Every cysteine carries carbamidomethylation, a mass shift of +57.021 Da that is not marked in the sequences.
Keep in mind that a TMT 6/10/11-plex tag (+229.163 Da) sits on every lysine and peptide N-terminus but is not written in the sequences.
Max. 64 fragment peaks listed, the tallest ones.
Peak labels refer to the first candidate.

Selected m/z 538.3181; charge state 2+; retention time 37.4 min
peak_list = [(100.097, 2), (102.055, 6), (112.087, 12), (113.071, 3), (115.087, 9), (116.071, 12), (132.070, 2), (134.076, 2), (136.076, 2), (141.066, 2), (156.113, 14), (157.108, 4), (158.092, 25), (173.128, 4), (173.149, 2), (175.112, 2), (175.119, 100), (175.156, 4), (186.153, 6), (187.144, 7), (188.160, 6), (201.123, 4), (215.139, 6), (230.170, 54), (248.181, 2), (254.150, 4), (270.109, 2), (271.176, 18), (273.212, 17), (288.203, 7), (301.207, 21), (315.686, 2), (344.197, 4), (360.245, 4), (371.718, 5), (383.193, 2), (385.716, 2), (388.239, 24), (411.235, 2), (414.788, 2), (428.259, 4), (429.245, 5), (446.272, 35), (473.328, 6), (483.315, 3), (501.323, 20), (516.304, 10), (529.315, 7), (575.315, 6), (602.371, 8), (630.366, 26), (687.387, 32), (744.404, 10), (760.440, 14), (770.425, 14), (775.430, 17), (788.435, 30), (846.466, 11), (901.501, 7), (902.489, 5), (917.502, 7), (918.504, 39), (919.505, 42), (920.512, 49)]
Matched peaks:
| m/z | ion |
|---|---|
| 175.119 | y1 |
| 288.203 | y2 |
| 446.272 | y4 |
| 575.315 | y5 |
| 775.430 | y7 |
| 301.207 | b1 |
| 388.239 | b2 |
| 501.323 | b3 |
| 630.366 | b4 |
| 687.387 | b5 |
| 788.435 | b6 |
| 157.108 | y1-H2O |
| 158.092 | y1-NH3 |
| 271.176 | y2-NH3 |
| 428.259 | y4-H2O |
| 429.245 | y4-NH3 |
| 483.315 | b3-H2O |
| 770.425 | b6-H2O |
| 273.212 | a1 |
| 360.245 | a2 |
| 473.328 | a3 |
| 602.371 | a4 |
| 760.440 | a6 |
| 529.315 | precursor-H2O 2+ |
| 173.128 | SL-CO internal |
| 187.144 | TL-CO internal |
| 201.123 | SL internal |
| 215.139 | TL internal |
| 102.055 | Imm-E |
| 112.087 | Imm-R-NH3 |
| 230.170 | intact tag |
Likeliest peptide: ASLEGTLR
How sure: 0.99
Chemical formula: C43[13C]4H83N12[15N]O15 | Mass error: -1.8 ppm | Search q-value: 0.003 | Species: Oreochromis niloticus | Observed mass: 1074.622 Da

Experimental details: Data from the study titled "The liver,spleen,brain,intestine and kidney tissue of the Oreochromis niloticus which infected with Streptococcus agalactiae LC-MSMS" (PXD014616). Material from Oreochromis niloticus niloticus was analysed. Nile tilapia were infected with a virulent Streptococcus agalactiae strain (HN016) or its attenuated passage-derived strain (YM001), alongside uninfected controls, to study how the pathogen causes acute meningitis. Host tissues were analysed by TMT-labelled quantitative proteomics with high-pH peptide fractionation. Sample conditions: fraction: 10. enzyme=trypsin. Mass spectrometer: Q Exactive. Fragmentation method: HCD.